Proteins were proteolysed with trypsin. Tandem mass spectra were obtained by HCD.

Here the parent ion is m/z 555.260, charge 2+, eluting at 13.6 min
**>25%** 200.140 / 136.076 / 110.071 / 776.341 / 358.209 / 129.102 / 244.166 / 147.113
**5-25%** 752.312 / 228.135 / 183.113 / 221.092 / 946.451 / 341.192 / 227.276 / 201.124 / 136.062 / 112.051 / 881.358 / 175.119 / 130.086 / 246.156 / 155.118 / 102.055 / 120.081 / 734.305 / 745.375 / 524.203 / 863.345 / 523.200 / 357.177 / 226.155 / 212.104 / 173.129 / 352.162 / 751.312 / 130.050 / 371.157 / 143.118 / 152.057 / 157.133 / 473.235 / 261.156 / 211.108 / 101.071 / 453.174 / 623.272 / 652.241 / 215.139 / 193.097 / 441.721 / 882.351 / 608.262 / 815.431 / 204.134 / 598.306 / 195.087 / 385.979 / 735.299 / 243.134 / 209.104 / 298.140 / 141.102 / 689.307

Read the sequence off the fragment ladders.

The neutral mass of the precursor (m/z 555.260, 2+) is 1108.505 Da.

y series (read from the C-terminus; start 19.018, water plus a proton):
y1 147.113: +128.095 = K
y2 261.156: +114.043 = N
y3 358.209: +97.053 = P
y4 473.235: +115.026 = D
y6 689.307: +216.072 = a mass that would fit D + T, or E + S
y7 776.341: +87.034 = S
y9 946.451: +170.110 = a mass that would fit A + V, or G + L/I
From the last y ion up to MH+: 163.06 = Y

Beginning at a proton (1.007), read the b ions from the N-terminus:
b2 221.092: +220.085 = a mass that would fit G + Y
b? 752.312: +531.220 = an unread stretch
MH+ less water exceeds the last b ion by 339.19, corresponding to an unread stretch

b 221.092 plus y 946.451 differs from the neutral mass plus two protons by 57.02 = G
b 221.092 plus y 776.341 differs from the neutral mass plus two protons by 113.09 = L/I

These steps get as far as YGLS{216.072}DPNK, leaving the gaps open. L = Leu or Ile.

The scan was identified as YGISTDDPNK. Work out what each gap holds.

TD accounts for the 216.072 gap (calc. 216.075).
Calculated mass 1108.504 Da; observed 1108.505 Da.

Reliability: near certain
Peak identities: 129.102 -> y1-H2O, 130.086 -> y1-NH3, 136.076 -> immonium Y, 147.113 -> y1, 193.097 -> a2, 221.092 -> b2, 261.156 -> y2, 358.209 -> y3, 473.235 -> y4, 689.307 -> y6, 734.305 -> b7-H2O, 752.312 -> b7, 776.341 -> y7, 946.451 -> y9